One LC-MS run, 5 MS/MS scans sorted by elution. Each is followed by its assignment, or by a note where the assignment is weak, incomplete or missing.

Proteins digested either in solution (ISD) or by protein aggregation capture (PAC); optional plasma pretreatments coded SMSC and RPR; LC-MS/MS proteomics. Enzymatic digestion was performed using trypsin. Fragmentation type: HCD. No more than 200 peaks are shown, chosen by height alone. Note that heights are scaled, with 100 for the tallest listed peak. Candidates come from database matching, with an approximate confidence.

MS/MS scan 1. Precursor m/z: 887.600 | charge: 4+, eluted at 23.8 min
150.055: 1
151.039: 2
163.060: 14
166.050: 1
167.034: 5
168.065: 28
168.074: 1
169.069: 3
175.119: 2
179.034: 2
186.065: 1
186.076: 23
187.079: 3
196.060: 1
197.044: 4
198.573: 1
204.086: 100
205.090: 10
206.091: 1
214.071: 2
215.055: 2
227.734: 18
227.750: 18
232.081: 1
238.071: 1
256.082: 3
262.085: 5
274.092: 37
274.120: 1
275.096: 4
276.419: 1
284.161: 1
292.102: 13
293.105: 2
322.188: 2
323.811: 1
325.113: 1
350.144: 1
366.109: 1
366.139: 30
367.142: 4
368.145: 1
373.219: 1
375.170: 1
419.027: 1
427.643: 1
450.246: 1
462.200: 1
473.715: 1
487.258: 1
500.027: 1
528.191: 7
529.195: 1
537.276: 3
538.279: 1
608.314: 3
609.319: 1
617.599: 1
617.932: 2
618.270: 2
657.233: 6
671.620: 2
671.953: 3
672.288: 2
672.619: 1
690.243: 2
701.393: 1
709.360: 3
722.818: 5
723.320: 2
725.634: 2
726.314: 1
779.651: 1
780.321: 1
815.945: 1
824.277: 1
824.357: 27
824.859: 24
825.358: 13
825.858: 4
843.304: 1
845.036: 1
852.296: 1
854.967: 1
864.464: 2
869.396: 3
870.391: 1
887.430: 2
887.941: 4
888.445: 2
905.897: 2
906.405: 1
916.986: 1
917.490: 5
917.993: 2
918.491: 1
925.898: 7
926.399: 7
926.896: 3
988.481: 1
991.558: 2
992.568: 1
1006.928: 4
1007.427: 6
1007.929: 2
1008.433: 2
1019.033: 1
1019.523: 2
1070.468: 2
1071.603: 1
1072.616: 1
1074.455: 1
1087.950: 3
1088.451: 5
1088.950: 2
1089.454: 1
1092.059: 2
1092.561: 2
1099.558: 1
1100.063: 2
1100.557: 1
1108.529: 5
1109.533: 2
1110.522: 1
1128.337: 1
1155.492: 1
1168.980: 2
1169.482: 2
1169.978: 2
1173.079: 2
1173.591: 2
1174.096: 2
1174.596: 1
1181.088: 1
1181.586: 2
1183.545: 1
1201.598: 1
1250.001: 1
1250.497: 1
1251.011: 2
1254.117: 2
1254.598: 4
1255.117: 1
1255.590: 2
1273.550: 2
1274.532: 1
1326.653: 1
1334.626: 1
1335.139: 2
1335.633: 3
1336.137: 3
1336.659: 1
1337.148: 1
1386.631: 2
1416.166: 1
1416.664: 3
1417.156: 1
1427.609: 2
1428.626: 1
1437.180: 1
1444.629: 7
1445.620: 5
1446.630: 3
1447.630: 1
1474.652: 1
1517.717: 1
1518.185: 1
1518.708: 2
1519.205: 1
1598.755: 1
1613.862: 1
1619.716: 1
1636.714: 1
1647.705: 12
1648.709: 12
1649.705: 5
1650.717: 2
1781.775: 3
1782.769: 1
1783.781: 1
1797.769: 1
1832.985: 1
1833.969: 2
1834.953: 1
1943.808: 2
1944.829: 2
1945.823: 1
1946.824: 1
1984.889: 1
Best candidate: TC[+57.0215]LSNC[+57.0215]TASQFR carrying about 2101 Da of N-glycan of unsettled composition, taking the precursor as the M+2 isotope peak (90%)
Interpreted peaks:
mz,ion
168.065,oxonium HexNAc-2H2O
169.069,oxonium HexNAc-2H2O M+1
175.119,y1
186.076,oxonium HexNAc-H2O
187.079,oxonium HexNAc-H2O M+1
204.086,oxonium HexNAc
205.090,oxonium HexNAc M+1
206.091,oxonium HexNAc M+2
262.085,b2
274.092,oxonium NeuAc-H2O
274.120,int C[+57.0215]L
275.096,oxonium NeuAc-H2O M+1
292.102,oxonium NeuAc
293.105,oxonium NeuAc M+1
322.188,y2
366.139,oxonium HexHexNAc
367.142,oxonium HexHexNAc M+1
368.145,oxonium HexHexNAc M+2
450.246,y3
528.191,oxonium Hex2HexNAc
529.195,oxonium Hex2HexNAc M+1
537.276,y4
538.279,y4 M+1
608.314,y5
609.319,y5 M+1
617.599,Y2^3
617.932,Y2^3 M+1
618.270,Y2^3 M+2
657.233,oxonium HexHexNAcNeuAc
671.620,Y3^3
671.953,Y3^3 M+1
672.288,Y3^3 M+2
672.619,Y3^3 M+3
709.360,y6
722.818,Y0^2
723.320,Y0^2 M+1
725.634,Y4^3
824.357,Y1^2
824.859,Y1^2 M+1
825.358,Y1^2 M+2
825.858,Y1^2 M+3
869.396,y7
925.898,Y2^2
926.399,Y2^2 M+1
926.896,Y2^2 M+2
1006.928,Y3^2
1007.427,Y3^2 M+1
1007.929,Y3^2 M+2
1008.433,Y3^2 M+3
1070.468,y9
1087.950,Y4^2
1088.451,Y4^2 M+1
1088.950,Y4^2 M+2
1089.454,Y4^2 M+3
1168.980,Y5^2
1169.482,Y5^2 M+1
1169.978,Y5^2 M+2
1183.545,y10
1444.629,Y0
1445.620,Y0 M+1
1446.630,Y0 M+2
1447.630,Y0 M+3
1647.705,Y1
1648.709,Y1 M+1
1649.705,Y1 M+2
1650.717,Y1 M+3

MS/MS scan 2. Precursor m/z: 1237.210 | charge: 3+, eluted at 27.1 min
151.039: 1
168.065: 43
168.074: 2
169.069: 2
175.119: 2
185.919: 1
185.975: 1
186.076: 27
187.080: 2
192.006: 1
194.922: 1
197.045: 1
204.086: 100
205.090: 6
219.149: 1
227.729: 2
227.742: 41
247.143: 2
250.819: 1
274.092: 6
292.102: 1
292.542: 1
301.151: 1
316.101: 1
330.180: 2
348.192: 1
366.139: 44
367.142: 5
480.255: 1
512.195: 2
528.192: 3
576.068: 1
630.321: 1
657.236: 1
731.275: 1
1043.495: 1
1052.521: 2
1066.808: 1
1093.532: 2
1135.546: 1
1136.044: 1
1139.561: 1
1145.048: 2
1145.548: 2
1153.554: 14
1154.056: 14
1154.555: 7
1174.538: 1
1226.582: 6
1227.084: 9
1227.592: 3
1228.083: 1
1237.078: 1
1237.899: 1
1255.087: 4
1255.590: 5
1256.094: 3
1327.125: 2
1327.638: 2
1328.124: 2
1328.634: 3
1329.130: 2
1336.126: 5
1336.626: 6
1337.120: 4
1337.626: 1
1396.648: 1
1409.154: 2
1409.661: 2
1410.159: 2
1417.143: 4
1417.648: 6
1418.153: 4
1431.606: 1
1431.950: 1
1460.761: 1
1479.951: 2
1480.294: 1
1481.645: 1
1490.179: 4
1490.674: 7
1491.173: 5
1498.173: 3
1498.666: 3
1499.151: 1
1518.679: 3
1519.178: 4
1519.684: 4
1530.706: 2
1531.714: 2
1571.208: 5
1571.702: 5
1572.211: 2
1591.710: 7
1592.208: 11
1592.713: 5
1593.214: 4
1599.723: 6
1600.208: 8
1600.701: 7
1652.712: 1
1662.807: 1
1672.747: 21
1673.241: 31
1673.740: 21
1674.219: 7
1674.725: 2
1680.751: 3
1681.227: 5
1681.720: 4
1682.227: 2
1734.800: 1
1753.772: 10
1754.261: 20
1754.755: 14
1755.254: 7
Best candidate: VFTAQTQPHEEQLNGTFR plus an N-glycan near 1607 Da; its composition is open (90%)
Interpreted peaks:
mz,ion
168.065,oxonium HexNAc-2H2O
169.069,oxonium HexNAc-2H2O M+1
175.119,y1
186.076,oxonium HexNAc-H2O
187.080,oxonium HexNAc-H2O M+1
204.086,oxonium HexNAc
205.090,oxonium HexNAc M+1
219.149,a2
247.143,b2
301.151,int TAQ
330.180,b3-H2O
348.192,b3
366.139,oxonium HexHexNAc
367.142,oxonium HexHexNAc M+1
480.255,y4
512.195,oxonium HexHexNAcFuc
528.192,oxonium Hex2HexNAc
630.321,b6-H2O
1093.532,y9
1153.554,Y1^2
1154.056,Y1^2 M+1
1154.555,Y1^2 M+2
1226.582,Y1+Fuc^2
1227.084,Y1+Fuc^2 M+1
1227.592,Y1+Fuc^2 M+2
1228.083,Y1+Fuc^2 M+3
1255.087,Y2^2
1255.590,Y2^2 M+1
1256.094,Y2^2 M+2
1328.124,Y2+Fuc^2
1328.634,Y2+Fuc^2 M+1
1329.130,Y2+Fuc^2 M+2
1336.126,Y3^2
1336.626,Y3^2 M+1
1337.120,Y3^2 M+2
1337.626,Y3^2 M+3
1396.648,b12
1417.143,Y4^2
1417.648,Y4^2 M+1
1418.153,Y4^2 M+2
1498.173,Y5^2
1498.666,Y5^2 M+1

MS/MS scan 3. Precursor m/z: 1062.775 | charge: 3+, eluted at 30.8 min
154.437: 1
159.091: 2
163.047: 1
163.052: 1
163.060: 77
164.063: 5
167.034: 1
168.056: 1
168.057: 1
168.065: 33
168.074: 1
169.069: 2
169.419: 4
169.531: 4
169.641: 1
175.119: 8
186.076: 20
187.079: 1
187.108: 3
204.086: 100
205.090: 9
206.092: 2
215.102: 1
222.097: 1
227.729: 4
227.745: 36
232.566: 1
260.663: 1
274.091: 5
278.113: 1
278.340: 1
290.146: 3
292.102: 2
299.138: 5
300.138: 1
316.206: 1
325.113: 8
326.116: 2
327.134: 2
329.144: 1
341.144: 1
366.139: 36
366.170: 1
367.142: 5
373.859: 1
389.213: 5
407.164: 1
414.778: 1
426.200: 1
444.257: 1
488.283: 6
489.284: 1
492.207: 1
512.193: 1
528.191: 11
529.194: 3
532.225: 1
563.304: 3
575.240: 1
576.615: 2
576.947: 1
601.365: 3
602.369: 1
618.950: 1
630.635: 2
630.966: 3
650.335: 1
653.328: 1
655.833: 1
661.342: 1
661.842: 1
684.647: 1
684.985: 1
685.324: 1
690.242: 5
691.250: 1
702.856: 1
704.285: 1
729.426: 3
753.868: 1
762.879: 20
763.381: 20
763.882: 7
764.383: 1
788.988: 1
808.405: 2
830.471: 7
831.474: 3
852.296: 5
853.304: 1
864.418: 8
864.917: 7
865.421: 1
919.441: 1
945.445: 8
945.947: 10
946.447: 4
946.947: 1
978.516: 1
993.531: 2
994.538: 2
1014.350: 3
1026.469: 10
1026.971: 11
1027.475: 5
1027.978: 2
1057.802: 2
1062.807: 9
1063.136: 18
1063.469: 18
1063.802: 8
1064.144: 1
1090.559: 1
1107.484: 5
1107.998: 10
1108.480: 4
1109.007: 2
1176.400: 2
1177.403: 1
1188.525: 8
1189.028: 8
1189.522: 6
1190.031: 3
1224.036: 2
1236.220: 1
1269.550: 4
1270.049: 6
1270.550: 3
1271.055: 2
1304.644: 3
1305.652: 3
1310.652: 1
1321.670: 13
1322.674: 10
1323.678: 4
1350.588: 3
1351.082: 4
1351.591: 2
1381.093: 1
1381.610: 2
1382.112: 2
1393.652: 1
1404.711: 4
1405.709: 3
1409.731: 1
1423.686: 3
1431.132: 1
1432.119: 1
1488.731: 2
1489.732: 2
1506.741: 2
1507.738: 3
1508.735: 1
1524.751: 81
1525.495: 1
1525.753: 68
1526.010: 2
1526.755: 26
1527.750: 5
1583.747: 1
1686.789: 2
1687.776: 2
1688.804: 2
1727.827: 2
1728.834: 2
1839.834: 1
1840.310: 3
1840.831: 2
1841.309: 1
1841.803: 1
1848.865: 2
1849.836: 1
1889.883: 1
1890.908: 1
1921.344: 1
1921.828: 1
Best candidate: DVNYTQIVVDR plus an N-glycan near 1865 Da; its composition is open (90%)
Interpreted peaks:
mz,ion
168.065,oxonium HexNAc-2H2O
169.069,oxonium HexNAc-2H2O M+1
175.119,y1
186.076,oxonium HexNAc-H2O
187.079,oxonium HexNAc-H2O M+1
187.108,a2
204.086,oxonium HexNAc
205.090,oxonium HexNAc M+1
206.092,oxonium HexNAc M+2
215.102,b2
278.113,int NY
290.146,y2
366.139,oxonium HexHexNAc
367.142,oxonium HexHexNAc M+1
389.213,y3
488.283,y4
489.284,y4 M+1
492.207,b4
528.191,oxonium Hex2HexNAc
529.194,oxonium Hex2HexNAc M+1
576.615,Y2^3
576.947,Y2^3 M+1
601.365,y5
602.369,y5 M+1
630.635,Y3^3
630.966,Y3^3 M+1
684.647,Y4^3
684.985,Y4^3 M+1
685.324,Y4^3 M+2
729.426,y6
762.879,Y1^2
763.381,Y1^2 M+1
763.882,Y1^2 M+2
764.383,Y1^2 M+3
830.471,y7
831.474,y7 M+1
864.418,Y2^2
864.917,Y2^2 M+1
865.421,Y2^2 M+2
945.445,Y3^2
945.947,Y3^2 M+1
946.447,Y3^2 M+2
946.947,Y3^2 M+3
993.531,y8
994.538,y8 M+1
1026.469,Y4^2
1026.971,Y4^2 M+1
1027.475,Y4^2 M+2
1027.978,Y4^2 M+3
1090.559,y9-NH3
1321.670,Y0
1322.674,Y0 M+1
1323.678,Y0 M+2
1524.751,Y1
1525.753,Y1 M+1
1526.755,Y1 M+2
1527.750,Y1 M+3
1727.827,Y2
1728.834,Y2 M+1
1889.883,Y3

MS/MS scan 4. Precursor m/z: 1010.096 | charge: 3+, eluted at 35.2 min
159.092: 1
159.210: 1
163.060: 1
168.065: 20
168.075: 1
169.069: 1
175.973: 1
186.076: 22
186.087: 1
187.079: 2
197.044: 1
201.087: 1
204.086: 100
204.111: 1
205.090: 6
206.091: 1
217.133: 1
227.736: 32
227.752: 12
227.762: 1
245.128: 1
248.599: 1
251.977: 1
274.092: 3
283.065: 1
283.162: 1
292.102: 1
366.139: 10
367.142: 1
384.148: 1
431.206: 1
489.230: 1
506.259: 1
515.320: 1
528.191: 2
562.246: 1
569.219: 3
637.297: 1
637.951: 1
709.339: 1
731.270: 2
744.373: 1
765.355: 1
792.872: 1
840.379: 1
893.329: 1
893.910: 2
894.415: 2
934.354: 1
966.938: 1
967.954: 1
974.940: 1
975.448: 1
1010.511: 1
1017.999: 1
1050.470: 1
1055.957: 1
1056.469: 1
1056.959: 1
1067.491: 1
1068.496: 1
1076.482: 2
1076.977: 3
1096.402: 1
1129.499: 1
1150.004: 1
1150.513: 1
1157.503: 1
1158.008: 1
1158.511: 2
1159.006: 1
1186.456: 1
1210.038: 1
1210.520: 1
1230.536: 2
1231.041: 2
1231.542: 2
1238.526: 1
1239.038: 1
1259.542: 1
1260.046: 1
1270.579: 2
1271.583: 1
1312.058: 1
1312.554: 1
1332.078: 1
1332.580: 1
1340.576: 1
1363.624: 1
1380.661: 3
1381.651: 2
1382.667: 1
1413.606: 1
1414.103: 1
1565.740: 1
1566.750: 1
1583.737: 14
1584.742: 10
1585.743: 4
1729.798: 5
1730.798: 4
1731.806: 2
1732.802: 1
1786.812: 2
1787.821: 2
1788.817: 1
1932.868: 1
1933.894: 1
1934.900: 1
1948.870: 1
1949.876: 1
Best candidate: none found

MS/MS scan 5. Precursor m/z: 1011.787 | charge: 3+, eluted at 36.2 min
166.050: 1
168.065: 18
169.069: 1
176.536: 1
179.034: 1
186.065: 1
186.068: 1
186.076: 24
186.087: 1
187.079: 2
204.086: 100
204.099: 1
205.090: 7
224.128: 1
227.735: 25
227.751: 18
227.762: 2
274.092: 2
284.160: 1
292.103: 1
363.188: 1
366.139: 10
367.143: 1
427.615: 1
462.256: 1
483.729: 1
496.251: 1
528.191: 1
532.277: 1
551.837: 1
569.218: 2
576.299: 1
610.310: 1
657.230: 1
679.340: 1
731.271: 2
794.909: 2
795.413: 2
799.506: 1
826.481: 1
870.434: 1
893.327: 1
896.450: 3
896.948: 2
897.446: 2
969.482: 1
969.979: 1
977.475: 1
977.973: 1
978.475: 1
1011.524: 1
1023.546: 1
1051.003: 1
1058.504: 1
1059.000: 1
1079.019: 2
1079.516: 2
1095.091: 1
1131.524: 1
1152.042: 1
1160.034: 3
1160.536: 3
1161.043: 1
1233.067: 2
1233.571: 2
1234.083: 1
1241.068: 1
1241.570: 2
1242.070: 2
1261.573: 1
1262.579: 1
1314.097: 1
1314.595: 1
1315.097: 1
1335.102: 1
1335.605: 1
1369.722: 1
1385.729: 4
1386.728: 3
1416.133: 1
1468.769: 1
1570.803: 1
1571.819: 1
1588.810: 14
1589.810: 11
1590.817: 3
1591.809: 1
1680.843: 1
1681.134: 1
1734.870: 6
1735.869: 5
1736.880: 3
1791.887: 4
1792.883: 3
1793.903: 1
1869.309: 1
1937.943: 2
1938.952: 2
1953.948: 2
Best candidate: unknown